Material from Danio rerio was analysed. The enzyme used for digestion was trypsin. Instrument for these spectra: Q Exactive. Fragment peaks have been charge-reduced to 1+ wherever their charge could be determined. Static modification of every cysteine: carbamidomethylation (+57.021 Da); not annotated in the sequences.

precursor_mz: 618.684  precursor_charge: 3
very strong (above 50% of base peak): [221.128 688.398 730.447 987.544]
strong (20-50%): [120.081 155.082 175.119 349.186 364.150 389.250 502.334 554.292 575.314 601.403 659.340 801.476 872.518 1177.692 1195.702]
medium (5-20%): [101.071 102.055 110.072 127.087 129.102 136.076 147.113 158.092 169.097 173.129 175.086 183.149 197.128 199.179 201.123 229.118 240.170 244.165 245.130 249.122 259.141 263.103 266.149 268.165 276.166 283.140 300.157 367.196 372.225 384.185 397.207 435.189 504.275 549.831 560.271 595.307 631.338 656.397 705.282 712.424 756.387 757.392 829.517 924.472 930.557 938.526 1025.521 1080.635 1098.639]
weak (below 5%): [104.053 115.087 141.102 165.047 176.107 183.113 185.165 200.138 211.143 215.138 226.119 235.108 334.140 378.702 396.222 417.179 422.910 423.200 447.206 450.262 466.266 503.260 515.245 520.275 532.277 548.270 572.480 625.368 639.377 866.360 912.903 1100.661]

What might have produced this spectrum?
GPIEYVPPATVEVLLTR - firm

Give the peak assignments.
102.055 imm E; 127.087 a2; 136.076 imm Y; 155.082 b2; 158.092 y1-NH3; 175.119 y1; 240.170 a3; 259.141 y2-NH3; 266.149 int(PPA); 268.165 b3; 276.166 y2; 367.196 int(PPAT); 372.225 y3-NH3; 389.250 y3; 397.207 b4; 466.266 int(PPATV); 502.334 y4; 532.277 a5; 549.831 y10(2+); 560.271 b5; 595.307 int(PPATVE); 601.403 y5; 639.377 y12-NH3(2+); 659.340 b6; 712.424 y6-H2O; 730.447 y6; 756.387 b7; 829.517 y7; 924.472 b9; 930.557 y8; 1025.521 b10; 1080.635 y10-H2O; 1098.639 y10; 1177.692 y11-H2O; 1195.702 y11

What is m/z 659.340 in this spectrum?
The ion b6 accounts for m/z 659.340: the first 6 residues (GPIEYV), charge 1+.

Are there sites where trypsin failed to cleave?
No missed cleavages.